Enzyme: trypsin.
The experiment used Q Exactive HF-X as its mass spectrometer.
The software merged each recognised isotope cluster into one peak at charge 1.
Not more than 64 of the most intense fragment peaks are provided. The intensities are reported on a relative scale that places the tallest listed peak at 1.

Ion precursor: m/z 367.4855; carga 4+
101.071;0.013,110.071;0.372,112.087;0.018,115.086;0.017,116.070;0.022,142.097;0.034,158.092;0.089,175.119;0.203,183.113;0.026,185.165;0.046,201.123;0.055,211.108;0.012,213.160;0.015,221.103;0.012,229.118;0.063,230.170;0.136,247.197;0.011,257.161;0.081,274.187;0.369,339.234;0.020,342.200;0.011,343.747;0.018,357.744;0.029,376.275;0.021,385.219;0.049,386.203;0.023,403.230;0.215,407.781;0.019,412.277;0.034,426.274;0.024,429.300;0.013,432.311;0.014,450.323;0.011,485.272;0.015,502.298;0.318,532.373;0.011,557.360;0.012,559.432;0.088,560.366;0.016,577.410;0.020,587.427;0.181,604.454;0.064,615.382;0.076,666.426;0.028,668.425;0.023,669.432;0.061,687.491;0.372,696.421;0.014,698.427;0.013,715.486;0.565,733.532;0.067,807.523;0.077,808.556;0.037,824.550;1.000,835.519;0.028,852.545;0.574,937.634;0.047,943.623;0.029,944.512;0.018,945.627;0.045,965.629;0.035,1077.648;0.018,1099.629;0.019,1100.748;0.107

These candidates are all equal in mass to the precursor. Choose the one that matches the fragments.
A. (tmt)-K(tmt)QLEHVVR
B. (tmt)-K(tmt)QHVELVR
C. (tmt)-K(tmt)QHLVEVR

Answer: C

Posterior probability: 99%
Labelled peaks:
101.071	immonium Q
110.071	immonium H
112.087	immonium R-NH3
158.092	y1-NH3
175.119	y1
185.165	internal-LV-CO
201.123	internal-VE-CO
211.108	internal-VE-H2O
213.160	internal-LV
229.118	internal-VE
230.170	whole tag
257.161	y2-NH3
274.187	y2
342.200	internal-LVE
385.219	y3-H2O
386.203	y3-NH3
403.230	y3
485.272	y4-NH3
502.298	y4
559.432	a1
587.427	b1
615.382	y5
687.491	a2
715.486	b2
824.550	a3
835.519	b3-NH3
852.545	b3
937.634	a4
965.629	b4